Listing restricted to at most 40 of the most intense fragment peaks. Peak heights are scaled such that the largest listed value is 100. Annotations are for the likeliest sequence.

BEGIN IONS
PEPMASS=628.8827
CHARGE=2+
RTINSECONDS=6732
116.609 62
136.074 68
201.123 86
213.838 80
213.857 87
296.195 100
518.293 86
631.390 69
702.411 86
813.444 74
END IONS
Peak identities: b2 (201.123), b3-H2O (296.195), y5 (518.293), y7 (702.411), y8-NH3 (813.444)
Call: LSLLQAIAQATK [highly likely]
Calculated monoisotopic mass: 1255.7500 Da | Error: +0.7 ppm | Intensity explained: 54% | Cleavages seen: 3 of 11 | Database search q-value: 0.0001 | Observed mass: 1255.751 Da | Stretches of unproven order: L1-S2, L3-Q5, A6-I7, A8-K12

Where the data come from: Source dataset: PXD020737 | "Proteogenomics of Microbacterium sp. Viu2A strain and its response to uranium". The biological source of the sample is Microbacterium sp. Experimental condition: strain: Viu2A. Digestion enzyme: trypsin. MS/MS acquired on Q Exactive HF.